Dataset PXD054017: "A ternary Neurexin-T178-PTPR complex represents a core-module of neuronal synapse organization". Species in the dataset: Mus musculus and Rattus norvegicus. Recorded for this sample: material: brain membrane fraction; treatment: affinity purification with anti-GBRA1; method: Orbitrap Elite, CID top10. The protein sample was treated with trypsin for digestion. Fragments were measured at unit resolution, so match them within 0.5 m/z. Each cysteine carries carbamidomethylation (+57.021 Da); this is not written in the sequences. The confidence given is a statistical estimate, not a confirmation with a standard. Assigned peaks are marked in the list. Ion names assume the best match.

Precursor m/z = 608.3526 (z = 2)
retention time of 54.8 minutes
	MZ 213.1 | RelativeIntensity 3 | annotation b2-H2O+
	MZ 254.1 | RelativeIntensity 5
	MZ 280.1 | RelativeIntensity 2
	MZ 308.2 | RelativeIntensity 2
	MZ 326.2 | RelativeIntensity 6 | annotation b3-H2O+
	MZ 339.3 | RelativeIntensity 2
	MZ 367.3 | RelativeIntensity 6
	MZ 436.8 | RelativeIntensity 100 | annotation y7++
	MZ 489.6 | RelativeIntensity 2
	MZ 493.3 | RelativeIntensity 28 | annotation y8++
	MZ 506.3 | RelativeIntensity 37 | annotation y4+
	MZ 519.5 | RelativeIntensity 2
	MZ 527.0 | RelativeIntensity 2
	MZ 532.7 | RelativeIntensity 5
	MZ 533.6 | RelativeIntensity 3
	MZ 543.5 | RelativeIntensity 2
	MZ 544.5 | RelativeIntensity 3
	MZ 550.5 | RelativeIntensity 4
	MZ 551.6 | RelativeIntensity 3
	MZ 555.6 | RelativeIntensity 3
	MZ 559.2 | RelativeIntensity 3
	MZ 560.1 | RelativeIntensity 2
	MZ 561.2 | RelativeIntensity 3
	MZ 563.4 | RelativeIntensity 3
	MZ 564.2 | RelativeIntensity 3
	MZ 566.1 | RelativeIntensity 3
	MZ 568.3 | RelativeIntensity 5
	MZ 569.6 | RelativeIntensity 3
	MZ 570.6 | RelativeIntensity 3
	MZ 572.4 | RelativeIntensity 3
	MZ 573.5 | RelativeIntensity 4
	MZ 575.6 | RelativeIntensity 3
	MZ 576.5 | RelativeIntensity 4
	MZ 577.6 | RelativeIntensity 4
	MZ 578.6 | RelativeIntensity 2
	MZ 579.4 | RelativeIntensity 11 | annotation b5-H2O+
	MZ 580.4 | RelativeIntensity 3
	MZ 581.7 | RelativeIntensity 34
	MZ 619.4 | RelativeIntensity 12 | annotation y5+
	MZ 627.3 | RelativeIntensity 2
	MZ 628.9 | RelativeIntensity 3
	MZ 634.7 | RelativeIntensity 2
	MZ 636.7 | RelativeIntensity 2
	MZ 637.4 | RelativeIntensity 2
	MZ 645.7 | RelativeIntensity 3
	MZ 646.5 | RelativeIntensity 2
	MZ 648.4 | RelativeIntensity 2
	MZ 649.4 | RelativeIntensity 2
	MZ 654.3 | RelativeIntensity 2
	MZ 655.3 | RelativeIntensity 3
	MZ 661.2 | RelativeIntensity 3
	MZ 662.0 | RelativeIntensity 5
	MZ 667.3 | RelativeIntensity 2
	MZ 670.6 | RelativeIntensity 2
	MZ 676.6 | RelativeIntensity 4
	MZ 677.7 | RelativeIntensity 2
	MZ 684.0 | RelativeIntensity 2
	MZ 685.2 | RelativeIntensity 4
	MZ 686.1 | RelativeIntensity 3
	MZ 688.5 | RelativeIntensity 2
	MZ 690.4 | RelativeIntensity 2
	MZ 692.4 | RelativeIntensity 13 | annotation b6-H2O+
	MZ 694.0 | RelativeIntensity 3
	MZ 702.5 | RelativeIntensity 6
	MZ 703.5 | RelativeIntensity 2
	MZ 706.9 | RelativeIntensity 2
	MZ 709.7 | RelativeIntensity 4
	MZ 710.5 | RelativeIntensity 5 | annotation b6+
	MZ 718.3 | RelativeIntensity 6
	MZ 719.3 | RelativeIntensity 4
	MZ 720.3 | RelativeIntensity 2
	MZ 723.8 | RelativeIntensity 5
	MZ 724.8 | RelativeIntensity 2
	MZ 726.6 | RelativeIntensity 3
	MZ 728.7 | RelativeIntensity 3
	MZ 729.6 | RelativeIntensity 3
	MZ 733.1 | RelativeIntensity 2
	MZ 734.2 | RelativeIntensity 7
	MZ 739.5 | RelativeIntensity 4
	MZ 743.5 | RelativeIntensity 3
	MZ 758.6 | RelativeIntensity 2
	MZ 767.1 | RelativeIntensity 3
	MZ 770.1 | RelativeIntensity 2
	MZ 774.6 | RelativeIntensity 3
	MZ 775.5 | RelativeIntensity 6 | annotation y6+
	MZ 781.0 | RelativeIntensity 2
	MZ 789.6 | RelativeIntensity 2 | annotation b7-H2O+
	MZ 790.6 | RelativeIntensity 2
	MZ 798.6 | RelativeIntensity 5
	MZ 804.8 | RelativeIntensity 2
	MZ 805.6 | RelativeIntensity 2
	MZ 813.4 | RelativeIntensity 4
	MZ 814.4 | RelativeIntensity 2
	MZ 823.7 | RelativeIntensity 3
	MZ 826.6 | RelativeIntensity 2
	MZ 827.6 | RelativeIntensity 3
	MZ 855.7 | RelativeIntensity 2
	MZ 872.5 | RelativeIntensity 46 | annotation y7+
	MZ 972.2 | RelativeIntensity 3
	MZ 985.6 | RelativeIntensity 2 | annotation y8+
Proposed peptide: ETLPK[Formyl]IPYVK
Match confidence: 0.90
PTMs: formylation on K5 | Chemical formula: C58H94N12O16 | Error: -0.4 ppm | Matched intensity: 48% | Order not fixed by the main ion series: E1-T2, P7-K10